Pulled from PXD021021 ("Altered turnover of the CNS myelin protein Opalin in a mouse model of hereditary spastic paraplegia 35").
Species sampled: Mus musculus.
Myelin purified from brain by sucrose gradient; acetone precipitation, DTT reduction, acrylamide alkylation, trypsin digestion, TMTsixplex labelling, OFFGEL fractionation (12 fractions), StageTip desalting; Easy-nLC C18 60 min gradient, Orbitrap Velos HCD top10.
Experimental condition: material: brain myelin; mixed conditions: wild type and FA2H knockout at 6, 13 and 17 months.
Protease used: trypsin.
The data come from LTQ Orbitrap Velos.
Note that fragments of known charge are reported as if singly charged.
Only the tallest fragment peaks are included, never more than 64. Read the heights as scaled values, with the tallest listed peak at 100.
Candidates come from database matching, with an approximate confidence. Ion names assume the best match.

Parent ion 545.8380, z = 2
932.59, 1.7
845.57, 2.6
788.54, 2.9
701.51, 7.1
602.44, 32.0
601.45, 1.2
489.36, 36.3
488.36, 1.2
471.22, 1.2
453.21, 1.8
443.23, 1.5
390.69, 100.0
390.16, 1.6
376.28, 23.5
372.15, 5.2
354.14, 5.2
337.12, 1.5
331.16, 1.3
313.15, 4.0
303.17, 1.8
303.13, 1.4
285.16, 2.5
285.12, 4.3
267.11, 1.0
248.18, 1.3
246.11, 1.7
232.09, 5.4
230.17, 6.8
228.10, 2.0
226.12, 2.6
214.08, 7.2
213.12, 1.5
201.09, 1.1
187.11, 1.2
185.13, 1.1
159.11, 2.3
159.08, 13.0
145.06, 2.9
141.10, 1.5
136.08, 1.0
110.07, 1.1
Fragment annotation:
ion	m/z
internal SG	145.06
b2	159.08
internal SV-CO	159.11
internal SV	187.11
internal SGS-H2O	214.08
b3-H2O	228.10
cleaved tag	230.17
internal SGS	232.09
b3	246.11
b4-H2O	285.12
b4	303.13
internal SGSV	331.16
b5-H2O	372.15
y1	376.28
b6-H2O	471.22
y2	489.36
y3	602.44
y4	701.51
y5	788.54
y6	845.57
What it could be:
- SASGSVILK[TMT6plex], very strong
Monoisotopic mass: 1089.6597 Da
Mass error: +1.6 ppm
Bonds covered: 7 of 8
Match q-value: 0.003
Protein: MAGUK p55 subfamily member 2 (Mpp2, Q9WV34)
Organism: Mus musculus
Measured neutral mass: 1089.661 Da
Order not shown by the fragments: S1-A2